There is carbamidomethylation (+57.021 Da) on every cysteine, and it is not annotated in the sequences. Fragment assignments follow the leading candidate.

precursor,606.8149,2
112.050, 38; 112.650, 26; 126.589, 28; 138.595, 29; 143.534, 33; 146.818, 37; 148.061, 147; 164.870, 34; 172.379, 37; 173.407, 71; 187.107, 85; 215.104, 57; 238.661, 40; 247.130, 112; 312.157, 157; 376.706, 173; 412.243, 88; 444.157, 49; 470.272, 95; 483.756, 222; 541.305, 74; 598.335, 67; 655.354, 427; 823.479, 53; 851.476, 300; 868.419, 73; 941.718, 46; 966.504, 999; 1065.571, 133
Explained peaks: 148.061 y1 +E, 247.130 y2 +V, 470.272 b4, 541.305 b5 +A, 598.335 b6 +G, 655.354 b7 +G, 376.706 b8^2 +P, 851.476 b9 +V, 966.504 b10 +D, 483.756 b10^2, 1065.571 b11 +V, 823.479 a9, 187.107 internal VD-28, 215.104 internal VD, 312.157 internal PVD
Top hit: RAIEAGGPVDVE
Assignment confidence: almost certain
Chemical formula: C51H85N15O19
Monoisotopic mass: 1211.6146 Da
Error: +0.5 ppm
Bond coverage: 8 of 11
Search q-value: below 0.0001
Source protein: Phenylserine dehydratase (psdht, A0A0D8FXN4)
Location: 206-217
Observed mass: 1211.615 Da
Peptide ends: one end was not made by the enzyme
Order taken from the database: R1-E4

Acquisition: Organism: Ferrimicrobium acidiphilum DSM 19497. Sample details: strain: DSM 19497; material: cells. Cleaved with trypsin. Setup: Orbitrap Fusion, HCD.